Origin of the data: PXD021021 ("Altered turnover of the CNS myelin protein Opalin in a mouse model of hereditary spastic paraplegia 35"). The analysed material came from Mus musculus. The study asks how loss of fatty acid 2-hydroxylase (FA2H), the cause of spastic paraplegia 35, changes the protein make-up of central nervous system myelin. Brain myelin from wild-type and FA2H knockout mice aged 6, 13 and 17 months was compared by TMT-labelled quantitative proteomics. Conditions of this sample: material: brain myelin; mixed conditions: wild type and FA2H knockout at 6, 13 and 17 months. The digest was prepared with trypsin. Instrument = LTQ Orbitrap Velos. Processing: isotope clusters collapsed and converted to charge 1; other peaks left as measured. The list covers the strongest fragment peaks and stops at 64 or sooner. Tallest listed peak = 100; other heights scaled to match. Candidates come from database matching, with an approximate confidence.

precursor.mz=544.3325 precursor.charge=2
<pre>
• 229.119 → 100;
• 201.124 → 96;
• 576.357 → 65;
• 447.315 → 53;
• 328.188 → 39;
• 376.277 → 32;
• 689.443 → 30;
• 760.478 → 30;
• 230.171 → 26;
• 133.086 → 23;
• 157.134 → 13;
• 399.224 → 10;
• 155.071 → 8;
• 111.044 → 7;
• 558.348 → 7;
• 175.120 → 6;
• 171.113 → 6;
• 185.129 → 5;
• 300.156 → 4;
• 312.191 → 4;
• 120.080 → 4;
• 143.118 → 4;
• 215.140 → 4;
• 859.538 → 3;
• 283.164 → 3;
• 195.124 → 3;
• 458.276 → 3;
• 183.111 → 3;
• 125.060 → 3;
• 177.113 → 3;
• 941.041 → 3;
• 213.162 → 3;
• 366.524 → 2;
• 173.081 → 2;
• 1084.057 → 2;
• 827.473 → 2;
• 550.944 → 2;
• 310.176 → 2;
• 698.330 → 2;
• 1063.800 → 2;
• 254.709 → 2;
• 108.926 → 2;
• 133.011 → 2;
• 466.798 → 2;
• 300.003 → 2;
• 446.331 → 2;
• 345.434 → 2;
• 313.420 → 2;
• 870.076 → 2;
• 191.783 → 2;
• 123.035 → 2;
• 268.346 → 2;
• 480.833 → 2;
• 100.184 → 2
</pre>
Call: DLVAIEAK(tmt) [0.99]
Mods: a TMT 6/10/11-plex tag on K8; Formula: C46[13C]4H87N10[15N]O15; Monoisotopic mass: 1086.6488 Da; Share of listed intensity explained: 80%; Bond coverage: 6 of 7; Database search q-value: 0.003; From protein: Spectrin beta chain, non-erythrocytic 1 (Sptbn1, Q62261); Observed mass: 1086.650 Da; Residues whose order the peaks leave open: D1-L2
What each peak is: 143.118 -> int. VA-CO; 157.134 -> int. AI-CO; 171.113 -> int. VA; 185.129 -> int. AI; 201.124 -> a2+; 213.162 -> int. LV; 229.119 -> b2+; 230.171 -> cleaved tag; 310.176 -> b3-H2O+; 328.188 -> b3+; 376.277 -> y1+; 399.224 -> b4+; 447.315 -> y2+; 558.348 -> y3-H2O+; 576.357 -> y3+; 689.443 -> y4+; 760.478 -> y5+